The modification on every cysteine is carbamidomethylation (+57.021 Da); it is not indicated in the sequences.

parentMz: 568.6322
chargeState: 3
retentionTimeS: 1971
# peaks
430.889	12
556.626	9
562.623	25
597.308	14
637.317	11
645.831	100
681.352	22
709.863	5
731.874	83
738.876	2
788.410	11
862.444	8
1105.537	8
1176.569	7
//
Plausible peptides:
* QLTAPAGWSGRFWAR: very likely, 90%
Formula: C79H114N24O19; Monoisotopic mass: 1702.8692 Da; Explained intensity: 91%; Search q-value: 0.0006; Observed mass: 1702.875 Da; Residues the ladder does not order: A6-R15
Ion assignments:
mz,ion
562.623,prec-H2O 3+
597.308,y10 2+
637.317,y11-NH3 2+
645.831,y11 2+
681.352,y12 2+
731.874,y13 2+
788.410,y14 2+
862.444,y7-NH3
1105.537,y9-NH3
1176.569,y10-NH3

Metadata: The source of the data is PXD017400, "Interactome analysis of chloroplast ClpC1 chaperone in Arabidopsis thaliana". Sample: Arabidopsis thaliana. Protease for the digest: trypsin. Instrument | Q Exactive.